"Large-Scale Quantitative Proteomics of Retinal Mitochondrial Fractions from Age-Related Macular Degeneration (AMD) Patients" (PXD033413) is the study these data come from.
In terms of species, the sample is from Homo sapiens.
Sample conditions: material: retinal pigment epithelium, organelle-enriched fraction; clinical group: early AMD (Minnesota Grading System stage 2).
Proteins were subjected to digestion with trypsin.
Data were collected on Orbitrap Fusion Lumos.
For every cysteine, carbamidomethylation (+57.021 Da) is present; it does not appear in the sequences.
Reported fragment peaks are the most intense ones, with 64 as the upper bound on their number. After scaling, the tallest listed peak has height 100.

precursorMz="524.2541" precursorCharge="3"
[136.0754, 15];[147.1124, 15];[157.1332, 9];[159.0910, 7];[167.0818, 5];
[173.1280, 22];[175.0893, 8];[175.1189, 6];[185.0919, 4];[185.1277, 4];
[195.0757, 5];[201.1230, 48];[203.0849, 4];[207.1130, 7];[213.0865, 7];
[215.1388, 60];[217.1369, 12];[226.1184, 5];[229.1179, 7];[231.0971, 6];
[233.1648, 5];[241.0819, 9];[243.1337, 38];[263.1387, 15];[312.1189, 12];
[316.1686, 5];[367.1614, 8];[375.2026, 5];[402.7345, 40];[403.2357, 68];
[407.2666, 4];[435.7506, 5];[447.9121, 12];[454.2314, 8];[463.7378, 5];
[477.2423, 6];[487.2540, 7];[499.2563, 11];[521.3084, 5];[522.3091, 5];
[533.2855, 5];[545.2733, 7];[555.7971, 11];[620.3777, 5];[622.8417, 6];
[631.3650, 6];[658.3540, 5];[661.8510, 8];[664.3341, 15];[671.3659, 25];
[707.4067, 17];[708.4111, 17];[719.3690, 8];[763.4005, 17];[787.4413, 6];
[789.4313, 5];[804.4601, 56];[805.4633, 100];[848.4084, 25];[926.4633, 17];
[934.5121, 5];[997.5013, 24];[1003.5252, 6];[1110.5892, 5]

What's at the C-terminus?
Lysine, symbol K.

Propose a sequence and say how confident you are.
EEAMIAYVEEMKK, high, 99%

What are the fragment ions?
y8+	997.5013
y7+	926.4633
y6+	763.4005
immonium Y	136.0754
y5+	664.3341
y1+	147.1124
b3-H2O+	312.1189
y8++	499.2563
y9++	555.7971
b2-H2O+	241.0819
a2+	231.0971
y9+	1110.5892
y7++	463.7378
Apparently also in the isolation window: IEPSVNFLK [z=2] - b2+ 243.1337, y3+ 407.2666, y4+ 521.3084, y5+ 620.3777, y6+ 707.4067, y7+ 804.4601